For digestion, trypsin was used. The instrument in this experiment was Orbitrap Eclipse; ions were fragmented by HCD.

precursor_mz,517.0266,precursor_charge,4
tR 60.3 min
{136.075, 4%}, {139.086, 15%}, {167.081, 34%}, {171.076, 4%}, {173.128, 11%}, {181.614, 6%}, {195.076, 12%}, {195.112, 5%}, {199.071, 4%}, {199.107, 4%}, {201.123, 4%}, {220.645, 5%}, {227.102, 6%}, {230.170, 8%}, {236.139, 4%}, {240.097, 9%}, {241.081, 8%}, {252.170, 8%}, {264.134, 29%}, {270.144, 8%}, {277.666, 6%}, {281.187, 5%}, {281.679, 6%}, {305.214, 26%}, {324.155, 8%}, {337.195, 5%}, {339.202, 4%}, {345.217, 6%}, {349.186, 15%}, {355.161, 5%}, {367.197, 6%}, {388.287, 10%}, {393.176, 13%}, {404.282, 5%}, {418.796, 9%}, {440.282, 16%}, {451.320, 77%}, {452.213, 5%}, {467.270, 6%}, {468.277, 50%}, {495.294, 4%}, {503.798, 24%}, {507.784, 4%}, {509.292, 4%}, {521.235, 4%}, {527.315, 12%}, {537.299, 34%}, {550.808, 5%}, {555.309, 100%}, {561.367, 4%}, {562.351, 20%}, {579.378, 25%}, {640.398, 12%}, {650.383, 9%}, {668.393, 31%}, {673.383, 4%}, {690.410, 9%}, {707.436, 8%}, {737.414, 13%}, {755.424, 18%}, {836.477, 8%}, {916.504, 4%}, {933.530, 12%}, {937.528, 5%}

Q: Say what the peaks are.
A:
451.32 y1
579.38 y2
707.44 y3
836.48 y4
933.53 y5
467.27 y5++
468.28 b1
555.31 b2
668.39 b3
755.42 b4
561.37 y2-H2O
562.35 y2-NH3
281.68 y2-NH3++
690.41 y3-NH3
916.50 y5-NH3
537.30 b2-H2O
650.38 b3-H2O
737.41 b4-H2O
937.53 b6-H3PO4
440.28 a1
527.32 a2
640.40 a3
173.13 internal SI-CO
195.11 internal PP
199.11 internal PE-CO
201.12 internal SI
227.10 internal PE
324.16 internal PPE
355.16 internal PEQ
452.21 internal PPEQ
136.08 imm. Y
305.21 whole tag

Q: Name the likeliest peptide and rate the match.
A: (tmtpro)-YSISLS(ph)PPEQQK(tmtpro)
Estimated confidence: secure

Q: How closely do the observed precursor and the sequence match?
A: The theoretical value, m/z 517.0270, yields a relative error of -0.8 ppm.